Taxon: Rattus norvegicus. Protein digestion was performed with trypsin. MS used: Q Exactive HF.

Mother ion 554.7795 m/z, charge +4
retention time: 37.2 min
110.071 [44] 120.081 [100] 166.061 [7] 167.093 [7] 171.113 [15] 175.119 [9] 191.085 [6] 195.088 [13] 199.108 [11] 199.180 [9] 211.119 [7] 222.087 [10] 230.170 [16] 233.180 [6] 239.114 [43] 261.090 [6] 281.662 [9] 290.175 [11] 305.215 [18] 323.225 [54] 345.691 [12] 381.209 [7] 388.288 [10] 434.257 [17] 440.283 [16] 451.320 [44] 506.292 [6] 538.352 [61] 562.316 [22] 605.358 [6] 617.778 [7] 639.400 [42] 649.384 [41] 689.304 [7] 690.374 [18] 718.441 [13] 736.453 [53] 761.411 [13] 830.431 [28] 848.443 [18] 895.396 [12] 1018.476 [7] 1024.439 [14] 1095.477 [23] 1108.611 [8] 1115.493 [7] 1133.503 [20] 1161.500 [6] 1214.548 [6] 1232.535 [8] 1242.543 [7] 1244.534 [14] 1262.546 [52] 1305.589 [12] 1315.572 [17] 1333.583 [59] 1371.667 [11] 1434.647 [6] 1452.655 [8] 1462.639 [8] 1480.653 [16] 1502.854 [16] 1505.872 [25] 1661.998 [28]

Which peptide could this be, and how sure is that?
* [TMTpro]-THSDASDDEAFPTSK[TMTpro] (confidence 99%)

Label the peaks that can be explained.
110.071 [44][imm(H)] 120.081 [100][imm(F)] 166.061 [7][none] 167.093 [7][none] 171.113 [15][int PT-CO] 175.119 [9][none] 191.085 [6][none] 195.088 [13][none] 199.108 [11][int PT] 199.180 [9][none] 211.119 [7][none] 222.087 [10][none] 230.170 [16][none] 233.180 [6][none] 239.114 [43][none] 261.090 [6][none] 281.662 [9][none] 290.175 [11][none] 305.215 [18][tag ion] 323.225 [54][none] 345.691 [12][none] 381.209 [7][none] 388.288 [10][none] 434.257 [17][none] 440.283 [16][none] 451.320 [44][y1] 506.292 [6][none] 538.352 [61][y2] 562.316 [22][none] 605.358 [6][none] 617.778 [7][none] 639.400 [42][y3] 649.384 [41][none] 689.304 [7][none] 690.374 [18][none] 718.441 [13][y4-H2O] 736.453 [53][y4] 761.411 [13][none] 830.431 [28][none] 848.443 [18][none] 895.396 [12][none] 1018.476 [7][b7] 1024.439 [14][none] 1095.477 [23][none] 1108.611 [8][none] 1115.493 [7][b8-H2O] 1133.503 [20][b8] 1161.500 [6][none] 1214.548 [6][none] 1232.535 [8][none] 1242.543 [7][none] 1244.534 [14][b9-H2O] 1262.546 [52][b9] 1305.589 [12][a10] 1315.572 [17][b10-H2O] 1333.583 [59][b10] 1371.667 [11][none] 1434.647 [6][none] 1452.655 [8][a11] 1462.639 [8][b11-H2O] 1480.653 [16][b11] 1502.854 [16][none] 1505.872 [25][none] 1661.998 [28][none]

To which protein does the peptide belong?
Rho GTPase-activating protein 5 (Arhgap5, A6HBI5), residues 1172 to 1186.

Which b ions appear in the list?
b7, b8, b9, b10 and b11.

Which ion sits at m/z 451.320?
m/z 451.320: y1, the last residue (K), charge 1+.